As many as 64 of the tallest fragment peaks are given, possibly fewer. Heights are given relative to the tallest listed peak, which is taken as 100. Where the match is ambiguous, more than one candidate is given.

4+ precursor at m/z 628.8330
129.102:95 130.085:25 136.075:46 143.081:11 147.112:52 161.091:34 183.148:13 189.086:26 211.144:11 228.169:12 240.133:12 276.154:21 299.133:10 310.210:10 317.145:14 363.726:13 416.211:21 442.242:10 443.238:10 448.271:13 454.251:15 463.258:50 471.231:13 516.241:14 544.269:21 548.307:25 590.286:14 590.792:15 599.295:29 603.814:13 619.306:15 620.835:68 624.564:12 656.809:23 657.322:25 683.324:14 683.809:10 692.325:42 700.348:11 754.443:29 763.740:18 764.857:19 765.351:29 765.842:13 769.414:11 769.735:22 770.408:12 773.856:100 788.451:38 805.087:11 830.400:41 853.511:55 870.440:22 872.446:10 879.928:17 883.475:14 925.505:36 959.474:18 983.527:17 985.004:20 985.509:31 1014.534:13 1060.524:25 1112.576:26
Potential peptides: {"TSQVKPIVIYADHTSEGTHSTLK": 0.99}
Calculated monoisotopic mass: 2511.2969 Da
Error: +2.4 ppm
Intensity explained: 62%
Cleavages seen: 15 of 22
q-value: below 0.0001
From protein: Piwi domain-containing protein (vsra-1, A0ACB0XJX6)
Residues: 583-605
Species: Caenorhabditis elegans
Measured neutral mass: 2511.303 Da
Residues the ladder does not order: T1-S2, P6-I7, E16-H19, S20-L22
Peak annotations: {"129.102": "y1-H2O", "130.085": "y1-NH3", "136.075": "imm. Y", "147.112": "y1", "161.091": "a2", "183.148": "internal PI-CO", "189.086": "b2", "211.144": "internal PI", "228.169": "internal VK", "299.133": "b3-H2O", "310.210": "internal PIV", "317.145": "b3", "416.211": "b4", "448.271": "y4", "471.231": "y9-H2O++", "516.241": "y14+++", "590.286": "y11-H2O++", "590.792": "y11-H2O++ isotope", "599.295": "y11++", "656.809": "y12++", "683.324": "y13-H2O++", "683.809": "y13-NH3++", "692.325": "y13++", "754.443": "b7", "764.857": "y14-H2O++", "765.351": "y14-NH3++", "773.856": "y14++", "830.400": "y15++", "853.511": "b8", "872.446": "y8", "879.928": "y16++", "959.474": "y9", "985.004": "y18++", "985.509": "y18++ isotope", "1060.524": "y10"}

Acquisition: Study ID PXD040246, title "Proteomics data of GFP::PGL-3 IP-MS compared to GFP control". The sample was prepared from Caenorhabditis elegans. Sample conditions: material: embryos; treatment: heat stress (26 °C); extract: GFP-Trap immunoprecipitation. Enzyme used for proteolysis: trypsin. Acquisition: HCD on Orbitrap Exploris 480.